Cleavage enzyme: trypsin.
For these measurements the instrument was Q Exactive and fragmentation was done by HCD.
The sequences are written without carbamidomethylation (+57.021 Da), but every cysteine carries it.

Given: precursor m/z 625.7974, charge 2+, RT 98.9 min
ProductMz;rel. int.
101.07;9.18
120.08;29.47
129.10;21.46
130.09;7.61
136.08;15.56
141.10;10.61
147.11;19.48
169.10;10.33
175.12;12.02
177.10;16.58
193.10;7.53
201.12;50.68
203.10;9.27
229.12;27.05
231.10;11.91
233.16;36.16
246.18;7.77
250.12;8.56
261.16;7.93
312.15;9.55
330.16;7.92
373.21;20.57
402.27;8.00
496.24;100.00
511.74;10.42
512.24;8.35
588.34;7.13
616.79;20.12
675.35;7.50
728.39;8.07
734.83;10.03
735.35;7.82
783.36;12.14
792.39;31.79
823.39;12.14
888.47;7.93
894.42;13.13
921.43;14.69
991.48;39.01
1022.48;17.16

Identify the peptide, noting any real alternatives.
DLTEGM[+15.9949]ADGVVK (99%)

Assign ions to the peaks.
147.11 -> y1; 246.18 -> y2; 402.27 -> y4; 588.34 -> y6; 792.39 -> y8; 921.43 -> y9; 1022.48 -> y10; 511.74 -> y10(2+); 229.12 -> b2; 330.16 -> b3; 129.10 -> y1-H2O; 130.09 -> y1-NH3; 728.39 -> y8-CH4SO; 312.15 -> b3-H2O; 201.12 -> a2; 616.79 -> parent-H2O(2+)

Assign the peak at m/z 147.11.
At m/z 147.11 the ion is y1, which denotes the last residue (K), charge 1+.